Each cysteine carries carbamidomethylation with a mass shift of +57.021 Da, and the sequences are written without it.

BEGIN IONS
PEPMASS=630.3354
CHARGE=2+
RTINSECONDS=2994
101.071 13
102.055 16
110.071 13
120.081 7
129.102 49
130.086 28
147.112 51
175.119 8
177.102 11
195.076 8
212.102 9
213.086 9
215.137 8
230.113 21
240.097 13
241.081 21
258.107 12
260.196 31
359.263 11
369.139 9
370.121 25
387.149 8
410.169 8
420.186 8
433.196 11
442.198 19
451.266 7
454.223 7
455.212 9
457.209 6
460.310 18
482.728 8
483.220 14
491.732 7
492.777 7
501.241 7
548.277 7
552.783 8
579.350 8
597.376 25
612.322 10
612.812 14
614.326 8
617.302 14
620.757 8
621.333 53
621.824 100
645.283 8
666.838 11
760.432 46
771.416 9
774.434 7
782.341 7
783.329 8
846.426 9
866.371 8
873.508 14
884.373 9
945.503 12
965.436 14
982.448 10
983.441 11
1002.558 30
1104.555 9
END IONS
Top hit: QEEIYHTVLK (confident)
Chemical formula: C57H90N14O18; Error: +0.4 ppm; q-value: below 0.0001; Protein: Xaa-Pro dipeptidase (BATR1942_04690, A0ABM5LVU1); Observed mass: 1258.656 Da; Residues the ladder does not order: Q1-E2
Identified fragments: 101.071 -> a1, 102.055 -> imm E, 110.071 -> imm H, 129.102 -> y1-H2O, 130.086 -> y1-NH3, 147.112 -> y1, 230.113 -> a2, 240.097 -> b2-H2O, 241.081 -> b2-NH3, 258.107 -> b2, 260.196 -> y2, 359.263 -> y3, 369.139 -> b3-H2O, 370.121 -> b3-NH3, 387.149 -> b3, 442.198 -> b7-H2O++, 451.266 -> internal HTVL, 460.310 -> y4, 491.732 -> b8-H2O++, 492.777 -> y8-H2O++, 501.241 -> internal YHTV, 548.277 -> b9-H2O++, 597.376 -> y5, 621.333 -> parent-H2O++, 621.824 -> parent-NH3++, 645.283 -> b5-H2O, 760.432 -> y6, 782.341 -> b6-H2O, 783.329 -> b6-NH3, 873.508 -> y7, 884.373 -> b7-NH3, 983.441 -> b8-NH3, 1002.558 -> y8

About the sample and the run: The sample was prepared from Bacillus atrophaeus ATCC 9372. Conditions of this sample: strain: ATCC 9372; material: spores; extract: SDS-PAGE single band, trypsin digest. Protein cleavage by trypsin. MS/MS acquired on Q Exactive HF.